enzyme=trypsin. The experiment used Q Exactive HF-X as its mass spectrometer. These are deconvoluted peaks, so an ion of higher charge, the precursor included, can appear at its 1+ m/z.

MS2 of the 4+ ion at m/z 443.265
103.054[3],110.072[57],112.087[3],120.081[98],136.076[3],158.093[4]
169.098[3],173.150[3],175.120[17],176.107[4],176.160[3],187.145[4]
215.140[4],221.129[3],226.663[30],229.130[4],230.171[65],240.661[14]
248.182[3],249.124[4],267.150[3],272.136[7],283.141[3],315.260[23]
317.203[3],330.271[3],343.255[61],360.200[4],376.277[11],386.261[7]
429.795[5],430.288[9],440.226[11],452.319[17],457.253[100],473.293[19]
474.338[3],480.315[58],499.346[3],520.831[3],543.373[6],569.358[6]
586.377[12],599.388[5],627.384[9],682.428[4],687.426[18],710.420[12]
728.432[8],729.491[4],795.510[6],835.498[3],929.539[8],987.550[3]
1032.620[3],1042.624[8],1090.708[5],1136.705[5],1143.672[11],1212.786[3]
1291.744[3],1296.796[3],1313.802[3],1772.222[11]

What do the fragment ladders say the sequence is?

The precursor sits at m/z 443.265 with charge 4+, so the neutral mass is 1769.031 Da.

With water plus a proton (19.018) as the starting point, the y ladder from the C-terminus reads:
y1 175.120: +156.102 = R
y3 360.200: +185.080 = a mass that would fit A + N, or G + Q
y4 457.253: +97.053 = P
y6 929.539: +472.286 = a mass that would fit D + K(+229.16)
y7 1042.624: +113.085 = L/I
y8 1143.672: +101.048 = T
Gap between the last y ion and the whole peptide (MH+): 626.37 = residues left unassigned

The b-ion series, read from the N-terminus, with a start of 1.007 (one proton):
b1 343.255: +342.248 = L/I with the terminal +229.16
b2 480.315: +137.060 = H
b3 627.384: +147.069 = F
b4 728.432: +101.048 = T
b(n) 1313.802: +585.370 = residues left unassigned

What the steps support is (tmt)-LHFTL[472.286 Da]P[185.080 Da]R; they leave the rest open. Each L may be isoleucine.

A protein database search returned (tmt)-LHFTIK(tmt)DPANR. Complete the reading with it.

K(tmt)D weighs 472.285, for the gap of 472.286.
AN weighs 185.080, for the gap of 185.080.
The peptide's calculated mass is 1769.035 Da.

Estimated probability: 0.99
Assigned peaks: H immonium at 110.072; R-NH3 immonium at 112.087; F immonium at 120.081; y1-NH3 at 158.093; int PA at 169.098; y1 at 175.120; int TI-CO at 187.145; int TI at 215.140; int FT-CO at 221.129; y4^2+ at 229.130; cleaved tag at 230.171; b2^2+ at 240.661; int FT at 249.124; y2-NH3 at 272.136; int PAN at 283.141; a1 at 315.260; b1 at 343.255; y3 at 360.200; y4-NH3 at 440.226; a2 at 452.319; y4 at 457.253; int K(tmt)D at 473.293; b2 at 480.315; int IK(tmt)D at 586.377; a3 at 599.388; b3 at 627.384; int TIK(tmt)D at 687.426; b4-H2O at 710.420; b4 at 728.432; y6 at 929.539; y7 at 1042.624; y8 at 1143.672; b7 at 1313.802